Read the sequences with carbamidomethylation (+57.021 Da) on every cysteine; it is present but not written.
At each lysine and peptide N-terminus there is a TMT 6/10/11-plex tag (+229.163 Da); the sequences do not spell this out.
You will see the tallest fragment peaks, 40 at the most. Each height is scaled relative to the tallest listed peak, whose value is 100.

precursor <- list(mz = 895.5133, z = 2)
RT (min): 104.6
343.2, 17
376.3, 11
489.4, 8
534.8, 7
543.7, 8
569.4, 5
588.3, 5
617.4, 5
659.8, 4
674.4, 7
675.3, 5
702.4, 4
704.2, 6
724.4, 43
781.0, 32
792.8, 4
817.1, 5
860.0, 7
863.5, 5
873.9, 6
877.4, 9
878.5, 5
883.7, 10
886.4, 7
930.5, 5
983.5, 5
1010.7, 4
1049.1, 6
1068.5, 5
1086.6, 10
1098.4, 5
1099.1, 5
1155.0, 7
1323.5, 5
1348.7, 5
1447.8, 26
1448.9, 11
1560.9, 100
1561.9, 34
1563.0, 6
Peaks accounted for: y6+ = 704.2, b3+ = 569.4, b8+ = 1086.6, b10+ = 1348.7, b12+ = 1560.9, b8-H2O+ = 1068.5, y3+ or b1+ = 343.2, y13+ or b11+ = 1447.8, b12+ iso1 = 1561.9
Proposed sequence: LILSETSIFDVLPN (confidence 99%)
Modified residues: only the fixed ones | Formula: C80[13C]4H137N16[15N]O25 | Monoisotopic mass: 1789.0076 Da | Mass error: +2.5 ppm | Matched intensity: 45% | Bonds covered: 4 of 13 | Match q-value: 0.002 | Protein: Acetyl-CoA carboxylase 1 (ACACA, Q13085) | Neutral mass: 1789.012 Da | Specificity: one end was not made by the enzyme | Stretches of unproven order: L1-L3, S4-I8, F9-D10, V11-L12, P13-N14

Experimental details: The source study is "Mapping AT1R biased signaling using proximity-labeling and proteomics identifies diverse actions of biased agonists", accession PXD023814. This one is from Homo sapiens. The study maps proteins near the angiotensin II type 1 receptor (AT1R) after stimulation with six ligands of different bias (full agonist, partial agonist, G protein-biased and beta-arrestin-biased agonists) at 90 s, 10 min and 60 min, using APEX peroxidase proximity labeling in receptor-overexpressing cells. Biotinylated proteins were enriched and quantified by multiplexed TMT proteomics, with four independent experiments per time point. The sample: material: cells (streptavidin-enriched proximity-labeled proteins); genotype: doxycycline-inducible AT1R-APEX overexpression; extract: biotin-streptavidin enrichment; method: TMT multiplexed labeling, Orbitrap. Proteolytic enzyme: trypsin. Fragmentation = CID. Fragment masses are of low resolution, good to about 0.5 m/z.